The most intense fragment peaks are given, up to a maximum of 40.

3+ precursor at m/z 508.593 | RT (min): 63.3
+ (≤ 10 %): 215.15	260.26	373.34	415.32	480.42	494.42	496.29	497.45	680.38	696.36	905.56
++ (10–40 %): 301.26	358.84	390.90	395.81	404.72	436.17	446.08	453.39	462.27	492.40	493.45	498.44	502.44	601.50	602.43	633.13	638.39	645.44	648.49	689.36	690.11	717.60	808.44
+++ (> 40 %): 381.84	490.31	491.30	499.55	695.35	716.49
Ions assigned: 260.26 y2 +IK, 373.34 y3 +I, 502.44 y4 +E, 601.50 y5 +V, 301.26 y5++, 716.49 y6 +D, 358.84 y6++, 415.32 y7++ +L, 638.39 b5, 695.35 b6 +G, 808.44 b7 +L, 404.72 b7++, 462.27 b8++ +D, 633.13 b11++ +VEI, 395.81 b7-H2O++, 453.39 b8-H2O++, 602.43 y5 13C, 696.36 b6 13C, 717.60 y6 13C
Proposed sequence: FVM[Oxidation]EDGLDVEIIK, almost certain, 99%
Modified residues: oxidation on M3; Matched intensity: 53%; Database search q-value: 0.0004; Protein: Isoleucine--tRNA ligase (ileS, A0A9X8WQD8); Position in protein: 359-371; Order not fixed by the main ion series: F1-D5, I12-K13

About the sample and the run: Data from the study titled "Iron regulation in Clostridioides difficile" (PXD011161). Taxonomy: Clostridioides difficile 050-P50-2011. Experimental condition: material: cells (cytoplasmic proteome); genotype: wild type; treatment: high iron; dose: 15 µM iron; time: exponential growth phase; medium: Clostridium difficile minimal medium (CDMM). Protein digestion was performed with trypsin. For these measurements the instrument was LTQ Orbitrap Elite and fragmentation was done by CID. Low-resolution MS/MS; allow 0.5 m/z on fragment masses.